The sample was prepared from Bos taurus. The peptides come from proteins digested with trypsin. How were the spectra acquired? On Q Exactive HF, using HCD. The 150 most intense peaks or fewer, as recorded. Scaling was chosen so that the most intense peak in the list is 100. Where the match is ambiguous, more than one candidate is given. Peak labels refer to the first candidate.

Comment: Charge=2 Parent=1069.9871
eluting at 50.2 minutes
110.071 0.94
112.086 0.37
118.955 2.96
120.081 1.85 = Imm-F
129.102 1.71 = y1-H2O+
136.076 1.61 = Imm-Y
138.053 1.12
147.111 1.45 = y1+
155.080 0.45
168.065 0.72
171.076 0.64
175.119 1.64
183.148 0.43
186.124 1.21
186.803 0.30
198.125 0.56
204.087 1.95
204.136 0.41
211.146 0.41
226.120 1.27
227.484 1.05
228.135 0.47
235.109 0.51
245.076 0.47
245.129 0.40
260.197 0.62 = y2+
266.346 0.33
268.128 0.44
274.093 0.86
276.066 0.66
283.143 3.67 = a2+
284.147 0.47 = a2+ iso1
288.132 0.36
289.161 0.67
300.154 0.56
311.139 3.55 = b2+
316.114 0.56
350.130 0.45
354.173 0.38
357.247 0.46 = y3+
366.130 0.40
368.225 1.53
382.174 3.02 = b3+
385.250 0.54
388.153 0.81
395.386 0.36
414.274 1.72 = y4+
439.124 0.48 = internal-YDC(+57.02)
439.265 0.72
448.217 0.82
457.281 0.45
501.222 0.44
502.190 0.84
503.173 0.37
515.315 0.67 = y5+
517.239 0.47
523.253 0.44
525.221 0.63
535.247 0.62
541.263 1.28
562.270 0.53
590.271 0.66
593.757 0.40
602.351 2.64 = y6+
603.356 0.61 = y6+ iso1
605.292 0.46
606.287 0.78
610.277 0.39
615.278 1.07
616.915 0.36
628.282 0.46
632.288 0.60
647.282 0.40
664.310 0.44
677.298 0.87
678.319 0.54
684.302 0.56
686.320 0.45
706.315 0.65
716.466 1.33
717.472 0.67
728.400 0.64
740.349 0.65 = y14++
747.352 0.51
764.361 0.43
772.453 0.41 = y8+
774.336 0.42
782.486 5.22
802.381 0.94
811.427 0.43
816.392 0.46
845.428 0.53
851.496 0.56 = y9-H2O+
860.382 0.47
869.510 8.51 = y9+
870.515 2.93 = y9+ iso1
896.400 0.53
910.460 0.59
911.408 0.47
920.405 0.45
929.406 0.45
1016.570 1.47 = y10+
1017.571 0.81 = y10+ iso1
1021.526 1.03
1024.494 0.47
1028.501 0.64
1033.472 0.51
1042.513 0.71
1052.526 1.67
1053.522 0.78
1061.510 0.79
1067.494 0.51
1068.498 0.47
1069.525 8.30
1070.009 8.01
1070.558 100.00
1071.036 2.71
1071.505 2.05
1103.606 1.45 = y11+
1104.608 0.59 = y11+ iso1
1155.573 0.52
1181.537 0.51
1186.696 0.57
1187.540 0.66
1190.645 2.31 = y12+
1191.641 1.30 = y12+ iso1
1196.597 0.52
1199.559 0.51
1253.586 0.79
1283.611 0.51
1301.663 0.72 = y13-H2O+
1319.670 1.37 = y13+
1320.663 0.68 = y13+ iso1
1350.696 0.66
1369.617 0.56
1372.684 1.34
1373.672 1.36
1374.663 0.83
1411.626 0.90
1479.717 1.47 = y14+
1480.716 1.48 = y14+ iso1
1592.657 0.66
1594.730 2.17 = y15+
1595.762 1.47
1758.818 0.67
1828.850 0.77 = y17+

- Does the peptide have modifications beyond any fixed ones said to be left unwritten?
  Yes, specifically carbamidomethylation on C6.

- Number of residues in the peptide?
  Residue count: 19.

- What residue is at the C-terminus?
  Lysine (K)

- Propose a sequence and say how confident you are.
  YFAYDC(+57.02)ESSFPGISTGPIK - 0.99

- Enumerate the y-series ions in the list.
  y1, y2, y3, y4, y5, y6, y8, y9, y10, y11, y12, y13, y14, y15 and y17.

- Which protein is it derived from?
  Laminin subunit beta-1 (LAMB1, F1MNT4), residues 165 to 183.

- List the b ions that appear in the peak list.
  b2 and b3.